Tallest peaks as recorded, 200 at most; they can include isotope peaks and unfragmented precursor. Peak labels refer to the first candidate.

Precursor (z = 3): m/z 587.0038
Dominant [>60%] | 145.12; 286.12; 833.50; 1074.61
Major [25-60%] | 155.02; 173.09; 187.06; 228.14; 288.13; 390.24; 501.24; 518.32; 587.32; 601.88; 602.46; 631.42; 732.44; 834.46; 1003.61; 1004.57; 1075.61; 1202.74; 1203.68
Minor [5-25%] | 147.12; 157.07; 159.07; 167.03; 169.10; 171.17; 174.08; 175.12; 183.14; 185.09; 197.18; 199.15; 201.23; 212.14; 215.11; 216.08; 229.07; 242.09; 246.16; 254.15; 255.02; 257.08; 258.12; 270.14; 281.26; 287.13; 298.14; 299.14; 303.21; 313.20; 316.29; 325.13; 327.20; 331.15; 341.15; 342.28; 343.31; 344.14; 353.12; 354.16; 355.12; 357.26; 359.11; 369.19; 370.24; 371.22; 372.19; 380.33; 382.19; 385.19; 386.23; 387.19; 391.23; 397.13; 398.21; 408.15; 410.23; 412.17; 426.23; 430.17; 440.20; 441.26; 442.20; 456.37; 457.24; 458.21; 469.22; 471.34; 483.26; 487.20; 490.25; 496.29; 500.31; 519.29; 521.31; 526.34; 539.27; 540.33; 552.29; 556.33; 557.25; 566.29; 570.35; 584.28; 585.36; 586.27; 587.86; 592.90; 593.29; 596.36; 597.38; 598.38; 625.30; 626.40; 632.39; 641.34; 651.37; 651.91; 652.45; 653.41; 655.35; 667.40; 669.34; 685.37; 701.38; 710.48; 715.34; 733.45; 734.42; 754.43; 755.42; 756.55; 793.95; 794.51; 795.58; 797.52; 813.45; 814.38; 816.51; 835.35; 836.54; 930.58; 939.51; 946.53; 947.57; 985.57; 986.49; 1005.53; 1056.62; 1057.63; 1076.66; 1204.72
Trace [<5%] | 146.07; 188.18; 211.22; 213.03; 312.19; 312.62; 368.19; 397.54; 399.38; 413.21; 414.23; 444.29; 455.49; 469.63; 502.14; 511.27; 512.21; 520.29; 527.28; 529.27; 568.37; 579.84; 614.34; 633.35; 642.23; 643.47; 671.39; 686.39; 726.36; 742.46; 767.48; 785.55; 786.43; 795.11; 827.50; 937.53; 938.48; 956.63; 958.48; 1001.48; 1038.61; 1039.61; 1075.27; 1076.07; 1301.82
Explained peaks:
y1 +K: 147.12
y2 +V: 246.16
y3 +G: 303.21
y4 +S: 390.24
y5 +Q: 518.32
y6 +L: 631.42
y7 +T: 732.44
y8 +T: 833.50
y9 +I: 946.53
y10 +G: 1003.61
y11 +A: 1074.61
y12 +K: 1202.74
y12^2+: 601.88
y13 +V: 1301.82
y13^2+: 651.37
y16^2+ +GEV: 793.95
b2 +AT: 173.09
b4 +GE: 359.11
b5 +V: 458.21
b6 +V: 557.25
b9 +KAG: 813.45
y5-H2O: 500.31
y11-NH3: 1057.63
b3-H2O: 212.14
b5-H2O: 440.20
b6-H2O: 539.27
b7-H2O: 667.40
b9-H2O^2+: 398.21
a2: 145.12
b7 or b14^2+: 685.37
y4 M+1: 391.23
y5 M+1: 519.29
y6 M+1: 632.39
y7 M+1: 733.45
b9 M+1: 814.38
y8 M+1: 834.46
y9 M+1: 947.57
y10 M+1: 1004.57
y12 M+1: 1203.68
Interpretation: ATGEVVKAGITTLQSGVK (prob. 0.99)
Mods: none | Formula: C76H135N21O26 | Calculated mass: 1757.9887 Da | Error: +0.5 ppm | Measured neutral mass: 1757.990 Da | Order taken from the database: A1-T2, G3-E4

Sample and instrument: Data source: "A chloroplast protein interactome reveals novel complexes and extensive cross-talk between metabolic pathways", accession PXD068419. Sample: Chlamydomonas reinhardtii. The proteins had been digested by trypsin. Mass spectrometer: Orbitrap Fusion Lumos. Fragment masses are of low resolution, good to about 0.5 m/z.